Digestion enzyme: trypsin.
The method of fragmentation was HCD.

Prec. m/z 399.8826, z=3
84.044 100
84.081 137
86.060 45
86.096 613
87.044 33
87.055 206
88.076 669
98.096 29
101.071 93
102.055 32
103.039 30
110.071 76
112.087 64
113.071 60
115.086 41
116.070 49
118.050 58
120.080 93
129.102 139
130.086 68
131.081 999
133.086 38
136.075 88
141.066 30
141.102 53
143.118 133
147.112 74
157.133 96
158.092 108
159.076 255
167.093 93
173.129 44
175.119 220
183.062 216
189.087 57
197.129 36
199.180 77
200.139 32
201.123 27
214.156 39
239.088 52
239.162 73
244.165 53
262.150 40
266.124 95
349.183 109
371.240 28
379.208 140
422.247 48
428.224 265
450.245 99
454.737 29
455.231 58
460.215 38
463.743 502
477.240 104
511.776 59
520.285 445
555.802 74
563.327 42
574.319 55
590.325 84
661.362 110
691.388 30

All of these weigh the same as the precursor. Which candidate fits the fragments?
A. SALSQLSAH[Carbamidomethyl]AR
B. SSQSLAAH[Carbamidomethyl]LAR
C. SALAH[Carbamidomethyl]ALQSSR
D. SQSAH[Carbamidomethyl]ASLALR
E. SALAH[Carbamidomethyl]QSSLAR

C: SALAH[Carbamidomethyl]ALQSSR. Matched b and y fragment ions: 5 for A, 2 for B, 11 for C, 2 for D and 7 for E.

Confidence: 0.90
Interpreted peaks: imm Q-NH3 84.044, imm L/I 86.096, imm Q 101.071, imm H 110.071, imm R-NH3 112.087, a2 131.081, b2-H2O 141.066, y1-NH3 158.092, b2 159.076, y1 175.119, a3 244.165, y2 262.150, internal AH[Carbamidomethyl] 266.124, y3 349.183, internal LAH[Carbamidomethyl] 379.208, y7^2 428.224, internal ALAH[Carbamidomethyl] 450.245, y8-H2O^2 454.737, y8-NH3^2 455.231, y4-NH3 460.215, y8^2 463.743, y4 477.240, y9-NH3^2 511.776, y9^2 520.285, y10^2 555.802, y5 590.325, y6 661.362